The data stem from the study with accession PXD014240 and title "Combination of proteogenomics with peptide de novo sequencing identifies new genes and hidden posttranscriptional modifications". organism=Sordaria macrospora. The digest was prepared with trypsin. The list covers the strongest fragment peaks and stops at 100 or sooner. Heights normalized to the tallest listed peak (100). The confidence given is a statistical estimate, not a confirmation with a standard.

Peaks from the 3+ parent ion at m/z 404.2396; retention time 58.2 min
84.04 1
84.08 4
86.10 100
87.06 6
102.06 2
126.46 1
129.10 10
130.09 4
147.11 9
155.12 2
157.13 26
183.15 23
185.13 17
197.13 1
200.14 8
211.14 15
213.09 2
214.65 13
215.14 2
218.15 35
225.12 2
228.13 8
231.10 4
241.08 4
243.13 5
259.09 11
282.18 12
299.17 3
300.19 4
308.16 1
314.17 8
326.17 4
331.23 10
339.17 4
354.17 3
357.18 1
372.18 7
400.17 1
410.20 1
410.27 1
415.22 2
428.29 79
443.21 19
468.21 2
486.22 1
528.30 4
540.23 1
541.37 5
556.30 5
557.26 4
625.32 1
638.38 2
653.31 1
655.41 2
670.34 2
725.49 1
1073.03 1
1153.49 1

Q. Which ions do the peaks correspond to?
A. y1 147.11; y2 218.15; y3 331.23; y4 428.29; y4 2+ 214.65; y5 541.37; y6 655.41; b2 185.13; b3 314.17; b4 443.21; b5 556.30; b6 670.34; y1-H2O 129.10; y1-NH3 130.09; y2-H2O 200.14; y4-H2O 410.27; b6-NH3 653.31; a2 157.13; a4 415.22; a5 528.30; internal-IP-CO 183.15; internal-IP 211.14; internal-LE-CO 215.14; internal-LE-H2O 225.12; internal-IN 228.13; internal-EE-CO 231.10; internal-EE-H2O 241.08; internal-LE 243.13; internal-EE 259.09; internal-PIA 282.18; internal-EIN-H2O 339.17; internal-LEE-H2O 354.17; internal-EIN 357.18; internal-LEE 372.18; internal-EEIN 486.22; imm E-H2O 84.04; imm K-NH3 84.08; imm L/I 86.10; imm N 87.06; imm E 102.06

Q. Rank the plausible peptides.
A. ALEEINIPIAK [near certain]